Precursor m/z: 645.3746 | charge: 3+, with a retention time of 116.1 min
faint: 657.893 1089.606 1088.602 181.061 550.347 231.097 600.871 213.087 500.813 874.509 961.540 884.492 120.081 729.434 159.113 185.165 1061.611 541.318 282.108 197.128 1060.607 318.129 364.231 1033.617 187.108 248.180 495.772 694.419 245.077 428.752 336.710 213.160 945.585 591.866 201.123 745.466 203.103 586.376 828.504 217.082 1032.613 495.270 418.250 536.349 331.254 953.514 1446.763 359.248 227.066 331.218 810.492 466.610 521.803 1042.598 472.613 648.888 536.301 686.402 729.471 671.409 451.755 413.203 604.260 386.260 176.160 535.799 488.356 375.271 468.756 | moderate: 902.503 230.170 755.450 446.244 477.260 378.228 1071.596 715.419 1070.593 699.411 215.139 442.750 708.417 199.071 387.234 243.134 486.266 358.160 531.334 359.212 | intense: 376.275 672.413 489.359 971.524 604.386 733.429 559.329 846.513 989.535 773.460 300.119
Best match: [TMT6plex]-ESLLTESVLEDIK[TMT6plex] (prob. 0.99)
Mods: a TMT 6/10/11-plex tag on the N-terminus and a TMT 6/10/11-plex tag on K13
Error: -0.3 ppm
Intensity explained: 84%
Backbone bonds with an ion: 12 of 12
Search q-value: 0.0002
Source protein: Actin-related protein 10, isoform A (Arp10, Q9VWE8)
Protein positions: 183-195
Species: Drosophila melanogaster
Measured neutral mass: 1933.102 Da
Order not shown by the fragments: none
Interpreted peaks: 376.275 y1; 489.359 y2; 604.386 y3; 733.429 y4; 846.513 y5; 945.585 y6; 1032.613 y7; 359.212 b1; 446.244 b2; 559.329 b3; 672.413 b4; 773.460 b5; 902.503 b6; 989.535 b7; 1088.602 b8; 359.248 y1-NH3; 586.376 y3-H2O; 715.419 y4-H2O; 828.504 y5-H2O; 541.318 b3-H2O; 755.450 b5-H2O; 884.492 b6-H2O; 971.524 b7-H2O; 1070.593 b8-H2O; 331.218 a1; 418.250 a2; 531.334 a3; 745.466 a5; 874.509 a6; 961.540 a7; 1060.607 a8; 159.113 internal SV-CO; 185.165 internal VL-CO; 187.108 internal SV; 197.128 internal LT-H2O; 199.071 internal ES-H2O; 201.123 internal SL; 203.103 internal TE-CO; 213.087 internal TE-H2O; 213.160 internal VL; 215.139 internal LT; 217.082 internal ES; 227.066 internal ED-H2O; 231.097 internal TE; 243.134 internal LE; 245.077 internal ED; 300.119 internal TES-H2O; 318.129 internal TES; 358.160 internal LED; 230.170 cleaved tag; 1061.611 a8 iso1; 1071.596 b8-H2O iso1; 1089.606 b8 iso1

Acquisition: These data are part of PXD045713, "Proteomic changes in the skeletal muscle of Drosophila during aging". The sample was sourced from Drosophila melanogaster. Recorded for this sample: run type: fraction series; strain: w1118; material: thorax (skeletal muscle), male; mixed conditions: age 1 week and 8 weeks; fraction: 12. Protein digestion was performed with trypsin. The mass spectrometer used was Orbitrap Fusion, with HCD as the fragmentation method.